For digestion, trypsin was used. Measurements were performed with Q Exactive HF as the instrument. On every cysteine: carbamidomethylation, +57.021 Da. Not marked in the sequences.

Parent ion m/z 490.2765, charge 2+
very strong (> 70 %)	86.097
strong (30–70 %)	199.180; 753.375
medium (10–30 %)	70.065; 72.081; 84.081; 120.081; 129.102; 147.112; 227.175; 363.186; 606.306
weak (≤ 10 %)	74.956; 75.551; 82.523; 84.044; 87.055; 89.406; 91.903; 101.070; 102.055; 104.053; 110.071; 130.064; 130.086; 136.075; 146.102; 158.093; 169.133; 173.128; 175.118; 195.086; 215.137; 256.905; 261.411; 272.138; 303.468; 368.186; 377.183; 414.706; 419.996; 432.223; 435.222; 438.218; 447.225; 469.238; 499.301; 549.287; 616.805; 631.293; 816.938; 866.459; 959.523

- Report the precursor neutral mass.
  Take the m/z, subtract 1.00728, multiply what remains by 2, and you get 978.538 Da.

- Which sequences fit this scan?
  LLFGSVSEK - 0.99

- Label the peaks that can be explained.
  imm(L/I) at 86.10; a2 at 199.18; y7 at 753.38; y6 at 606.31; imm(F) at 120.08; b2 at 227.18; imm(K-NH3) at 84.08; imm(V) at 72.08; y1-H2O at 129.10; y3 at 363.19; y1 at 147.11; y8 at 866.46; y5 at 549.29; y1-NH3 at 130.09; imm(E) at 102.06; imm(E-H2O) at 84.04; y7-H2O++ at 368.19